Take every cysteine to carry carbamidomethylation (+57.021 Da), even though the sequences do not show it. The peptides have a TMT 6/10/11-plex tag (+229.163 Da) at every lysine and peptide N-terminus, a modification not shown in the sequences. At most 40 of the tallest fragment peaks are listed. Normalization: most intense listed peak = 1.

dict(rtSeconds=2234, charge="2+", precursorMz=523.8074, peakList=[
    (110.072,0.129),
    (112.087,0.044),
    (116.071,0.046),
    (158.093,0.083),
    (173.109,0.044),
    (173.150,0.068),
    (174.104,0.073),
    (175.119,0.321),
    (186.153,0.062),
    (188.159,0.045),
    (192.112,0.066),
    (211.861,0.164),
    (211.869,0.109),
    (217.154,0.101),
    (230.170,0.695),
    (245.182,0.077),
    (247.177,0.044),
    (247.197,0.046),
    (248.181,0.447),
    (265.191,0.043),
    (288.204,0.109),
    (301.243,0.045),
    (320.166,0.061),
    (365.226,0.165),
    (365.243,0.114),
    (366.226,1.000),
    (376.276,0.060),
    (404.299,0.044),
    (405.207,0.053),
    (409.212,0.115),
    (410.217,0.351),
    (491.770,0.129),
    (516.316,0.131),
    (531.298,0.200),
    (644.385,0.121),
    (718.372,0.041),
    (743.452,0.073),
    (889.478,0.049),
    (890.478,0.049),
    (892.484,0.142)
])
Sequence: VSDLVER (0.99)
Mods: only the fixed ones | Elemental formula: C42[13C]4H80N11[15N]O15 | Organism: Synechococcus elongatus | Measured neutral mass: 1045.600 Da
Marked peaks: 175.119 -> y(1); 516.316 -> y(4); 718.372 -> y(6); 531.298 -> b(3); 644.385 -> b(4); 743.452 -> b(5); 158.093 -> y(1)-NH3; 301.243 -> a(1); 112.087 -> immonium R-NH3; 230.170 -> tag ion

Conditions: The sample was sourced from Synechococcus elongatus PCC 7942 = FACHB-805. Experimental condition: strain: PCC 7942; method: TMT labelling, nanoLC-MS/MS Q Exactive HF-X, HCD DDA; mixed conditions: uninduced, 2 h induced, 4 h induced degron system (3 replicates each). Digestion enzyme: trypsin.